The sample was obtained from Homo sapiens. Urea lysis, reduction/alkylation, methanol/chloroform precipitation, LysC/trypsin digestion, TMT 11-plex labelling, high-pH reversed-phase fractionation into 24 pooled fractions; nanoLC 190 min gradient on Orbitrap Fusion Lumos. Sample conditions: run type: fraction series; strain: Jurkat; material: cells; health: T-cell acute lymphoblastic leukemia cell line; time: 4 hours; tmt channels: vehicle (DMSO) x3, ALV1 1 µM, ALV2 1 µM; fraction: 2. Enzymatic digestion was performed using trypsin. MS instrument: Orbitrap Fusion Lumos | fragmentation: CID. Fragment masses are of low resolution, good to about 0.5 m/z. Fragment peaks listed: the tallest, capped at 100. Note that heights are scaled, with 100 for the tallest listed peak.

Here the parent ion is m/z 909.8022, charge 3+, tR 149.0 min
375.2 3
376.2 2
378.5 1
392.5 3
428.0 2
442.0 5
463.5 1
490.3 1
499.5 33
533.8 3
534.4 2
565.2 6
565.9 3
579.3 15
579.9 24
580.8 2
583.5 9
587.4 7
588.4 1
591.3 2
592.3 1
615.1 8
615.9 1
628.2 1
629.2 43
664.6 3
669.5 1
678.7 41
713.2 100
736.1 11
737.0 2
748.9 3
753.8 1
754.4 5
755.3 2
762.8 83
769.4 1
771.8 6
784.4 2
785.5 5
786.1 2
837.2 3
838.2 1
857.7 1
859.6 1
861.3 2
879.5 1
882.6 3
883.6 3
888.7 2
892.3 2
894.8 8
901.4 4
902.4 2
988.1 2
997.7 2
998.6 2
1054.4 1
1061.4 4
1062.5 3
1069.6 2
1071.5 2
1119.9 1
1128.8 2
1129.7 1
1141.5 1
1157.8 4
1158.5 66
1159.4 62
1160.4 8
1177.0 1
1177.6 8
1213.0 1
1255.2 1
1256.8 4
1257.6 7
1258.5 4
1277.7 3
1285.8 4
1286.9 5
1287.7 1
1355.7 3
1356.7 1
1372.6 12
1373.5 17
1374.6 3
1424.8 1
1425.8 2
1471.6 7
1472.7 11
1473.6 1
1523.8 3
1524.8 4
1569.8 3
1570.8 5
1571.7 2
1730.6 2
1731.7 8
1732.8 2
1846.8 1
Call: (+229.16)-K(+229.16)PVVDC(+57.02)VVS(+27.99)VPC(+57.02)FYTDAER
Estimated confidence: fair
Labelled peaks: y3 (375.2) | b3^2+ (392.5) | b4^2+ (442.0) | b5^2+ (499.5) | b6^2+ (579.3) | y9^2+ (579.9) | b1 (587.4) | b1 13C (588.4) | y5 (591.3) | y5 13C (592.3) | y10^2+ or b7^2+ (629.2) | b8^2+ (678.7) | b9^2+ (736.1) | y6 (754.4) | y6 13C (755.3) | b10^2+ (785.5) | b4 (882.6) | y7 (901.4) | y7 13C (902.4) | b5 (997.7) | y8 (1061.4) | y8 13C (1062.5) | b6 (1157.8) | y9 (1158.5) | b7 (1256.8) | y10 (1257.6) | y10 13C (1258.5) | y11 (1372.6) | y12 (1471.6) | b10 (1569.8) | y13 (1570.8) | y13 13C (1571.7)